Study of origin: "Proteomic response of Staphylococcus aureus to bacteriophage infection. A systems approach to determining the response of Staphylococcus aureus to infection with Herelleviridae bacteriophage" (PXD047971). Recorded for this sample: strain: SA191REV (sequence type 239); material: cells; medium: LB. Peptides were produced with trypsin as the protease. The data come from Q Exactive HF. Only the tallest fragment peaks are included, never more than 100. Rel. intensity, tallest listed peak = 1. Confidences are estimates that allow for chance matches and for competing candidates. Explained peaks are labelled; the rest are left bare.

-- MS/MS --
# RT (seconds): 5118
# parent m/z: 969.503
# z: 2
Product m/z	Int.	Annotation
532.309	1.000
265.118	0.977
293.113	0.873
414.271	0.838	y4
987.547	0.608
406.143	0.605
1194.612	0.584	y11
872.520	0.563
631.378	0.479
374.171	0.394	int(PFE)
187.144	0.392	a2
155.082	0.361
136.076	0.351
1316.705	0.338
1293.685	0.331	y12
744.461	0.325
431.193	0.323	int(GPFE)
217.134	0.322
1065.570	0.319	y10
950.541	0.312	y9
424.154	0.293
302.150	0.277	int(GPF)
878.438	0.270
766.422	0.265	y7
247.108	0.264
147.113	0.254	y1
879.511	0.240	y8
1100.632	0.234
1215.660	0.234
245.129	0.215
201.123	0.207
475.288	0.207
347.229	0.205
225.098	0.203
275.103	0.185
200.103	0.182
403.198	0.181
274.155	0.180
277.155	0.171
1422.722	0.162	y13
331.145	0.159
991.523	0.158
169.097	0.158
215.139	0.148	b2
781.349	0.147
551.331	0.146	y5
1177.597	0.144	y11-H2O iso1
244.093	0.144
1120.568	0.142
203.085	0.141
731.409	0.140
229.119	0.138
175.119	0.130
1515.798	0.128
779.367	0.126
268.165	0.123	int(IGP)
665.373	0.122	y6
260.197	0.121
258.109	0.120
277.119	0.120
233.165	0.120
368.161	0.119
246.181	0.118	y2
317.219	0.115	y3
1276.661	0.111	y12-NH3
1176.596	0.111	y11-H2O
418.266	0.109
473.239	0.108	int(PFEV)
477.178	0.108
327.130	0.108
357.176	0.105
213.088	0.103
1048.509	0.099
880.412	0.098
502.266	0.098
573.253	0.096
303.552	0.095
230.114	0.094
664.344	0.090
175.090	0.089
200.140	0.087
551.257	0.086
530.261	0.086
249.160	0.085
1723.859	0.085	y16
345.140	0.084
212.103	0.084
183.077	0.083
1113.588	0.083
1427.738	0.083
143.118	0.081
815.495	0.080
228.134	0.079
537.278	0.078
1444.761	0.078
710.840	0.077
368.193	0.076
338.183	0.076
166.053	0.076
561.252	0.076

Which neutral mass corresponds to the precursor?
By the relation M = (m/z − 1.00728) × 2, M is 1936.991 Da.

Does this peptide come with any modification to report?
Negative.

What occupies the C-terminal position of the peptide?
Residue: lysine (K).

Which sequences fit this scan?
TIGPFEVEDALTNHPAVK
Chance of being right: 0.99